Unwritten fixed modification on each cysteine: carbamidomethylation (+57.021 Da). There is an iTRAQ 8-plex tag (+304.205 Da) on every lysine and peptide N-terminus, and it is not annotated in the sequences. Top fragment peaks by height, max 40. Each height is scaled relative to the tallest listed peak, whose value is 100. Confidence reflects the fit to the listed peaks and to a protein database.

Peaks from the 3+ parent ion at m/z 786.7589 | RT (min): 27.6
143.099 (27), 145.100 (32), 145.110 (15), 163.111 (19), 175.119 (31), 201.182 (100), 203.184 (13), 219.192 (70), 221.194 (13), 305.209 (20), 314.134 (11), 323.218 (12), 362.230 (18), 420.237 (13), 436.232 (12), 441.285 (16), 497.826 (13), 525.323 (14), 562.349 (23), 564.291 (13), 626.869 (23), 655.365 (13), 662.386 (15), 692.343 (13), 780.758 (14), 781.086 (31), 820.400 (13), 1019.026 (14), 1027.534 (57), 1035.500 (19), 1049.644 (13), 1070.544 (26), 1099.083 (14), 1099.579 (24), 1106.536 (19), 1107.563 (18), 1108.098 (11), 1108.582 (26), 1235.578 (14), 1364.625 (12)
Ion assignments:
175.119 → y1
362.230 → b1
436.232 → y3
441.285 → b3 2+
497.826 → b4 2+
562.349 → b5 2+
564.291 → y4
626.869 → b6 2+
662.386 → b7 2+
692.343 → y5
780.758 → parent-H2O 3+
781.086 → parent-NH3 3+
820.400 → y6
1035.500 → y8
1106.536 → y9
1235.578 → y10
1364.625 → y11
Peptide call: GSKLEEASQQQQFNR
Confidence: firm, 99%
Alternative assignments: none in contention
PTMs: only the fixed ones
Calculated monoisotopic mass: 2357.2549 Da
Intensity explained: 34%
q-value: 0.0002
Protein match: Spectrin alpha chain (C7M84_018870, A0A3R7LUE4)
Protein positions: 675-689
Precursor neutral mass: 2357.255 Da

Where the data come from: In terms of species, the sample is from Penaeus vannamei. The sample: material: hepatopancreas; treatment: white spot syndrome virus infection; time: 12 h post infection. Enzyme used for proteolysis: trypsin. Recorded on Q Exactive HF.